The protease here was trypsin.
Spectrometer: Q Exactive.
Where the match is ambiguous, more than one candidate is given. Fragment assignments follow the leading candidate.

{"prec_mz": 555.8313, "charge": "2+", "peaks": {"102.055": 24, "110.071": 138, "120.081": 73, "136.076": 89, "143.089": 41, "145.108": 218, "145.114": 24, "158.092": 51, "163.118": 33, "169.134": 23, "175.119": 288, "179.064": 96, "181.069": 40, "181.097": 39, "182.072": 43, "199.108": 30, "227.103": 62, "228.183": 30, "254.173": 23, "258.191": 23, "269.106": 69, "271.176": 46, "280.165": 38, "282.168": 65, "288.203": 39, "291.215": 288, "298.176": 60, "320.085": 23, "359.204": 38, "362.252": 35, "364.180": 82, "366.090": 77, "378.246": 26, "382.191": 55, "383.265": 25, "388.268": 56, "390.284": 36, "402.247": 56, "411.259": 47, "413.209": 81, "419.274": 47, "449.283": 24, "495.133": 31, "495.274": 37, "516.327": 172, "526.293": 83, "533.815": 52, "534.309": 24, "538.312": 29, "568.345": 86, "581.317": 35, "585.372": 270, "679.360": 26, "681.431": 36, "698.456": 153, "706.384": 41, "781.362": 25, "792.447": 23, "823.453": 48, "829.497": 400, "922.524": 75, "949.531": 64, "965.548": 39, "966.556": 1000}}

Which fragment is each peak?
| m/z | ion |
|---|---|
| 829.497 | y7 |
| 175.119 | y1 |
| 585.372 | y5 |
| 145.108 | cleaved tag |
| 698.456 | y6 |
| 110.071 | immonium H |
| 568.345 | y5-NH3 |
| 526.293 | b3 |
| 413.209 | b2 |
| 282.168 | b1 |
| 298.176 | int(PTV) |
| 158.092 | y1-NH3 |
| 411.259 | int(LPTV) |
| 271.176 | y2-NH3 |
| 706.384 | b5-H2O |
| 288.203 | y2 |
| 280.165 | int(PTV-H2O) |
| 681.431 | y6-NH3 |
| 254.173 | a1 |

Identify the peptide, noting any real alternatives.
[+144.1021]-HMLPTVLR
Est. probability: 99%

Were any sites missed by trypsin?
None.

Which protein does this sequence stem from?
Serine/threonine-protein phosphatase 2A 65 kDa regulatory subunit A alpha isoform (Ppp2r1a, Q76MZ3), residues 520 to 527.

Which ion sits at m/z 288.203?
Ion: y2. m/z: 288.203. Corresponds to the last 2 residues (LR), charge 1+.

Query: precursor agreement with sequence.
Theoretical m/z = 555.8323, thus error = -1.9 ppm.